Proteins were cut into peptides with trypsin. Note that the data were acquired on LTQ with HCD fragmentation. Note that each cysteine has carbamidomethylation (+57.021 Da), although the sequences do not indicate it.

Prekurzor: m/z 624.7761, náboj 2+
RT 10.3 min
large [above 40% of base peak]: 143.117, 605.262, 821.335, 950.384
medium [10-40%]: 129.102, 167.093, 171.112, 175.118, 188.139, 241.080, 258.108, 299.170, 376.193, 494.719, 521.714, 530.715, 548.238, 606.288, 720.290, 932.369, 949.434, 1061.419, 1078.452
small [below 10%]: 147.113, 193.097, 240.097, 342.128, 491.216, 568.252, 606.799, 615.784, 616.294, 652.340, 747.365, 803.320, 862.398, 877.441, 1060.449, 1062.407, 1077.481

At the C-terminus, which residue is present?
Arginine [R].

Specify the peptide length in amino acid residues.
Peptide length = 12 residues.

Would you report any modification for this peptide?
No reportable modification.

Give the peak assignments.
y1 +R = 175.12, y3 +SN = 376.19, y4 +D = 491.22, y5 +G = 548.24, y6 +G = 605.26, y7 +D = 720.29, y8 +T = 821.34, y9 +E = 950.38, b2 +GL = 171.11, b3 +Q = 299.17, y8-H2O = 803.32, y9-H2O = 932.37, y10-NH3 = 1061.42, y10-H2O^2+ = 530.72, a2 = 143.12, QE-H2O internal = 240.10, QE internal = 258.11

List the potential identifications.
GLQETDGGDSNR 0.99

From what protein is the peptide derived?
Beta-D-xylosidase 4 (BXL4, Q9FLG1), residues 206 to 217; number of other genes with the same peptide: 3.

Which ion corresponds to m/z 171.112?
m/z 171.112: b2, the first 2 residues (GL), charge 1+.

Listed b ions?
b2 and b3.

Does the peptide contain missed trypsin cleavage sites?
The peptide contains none.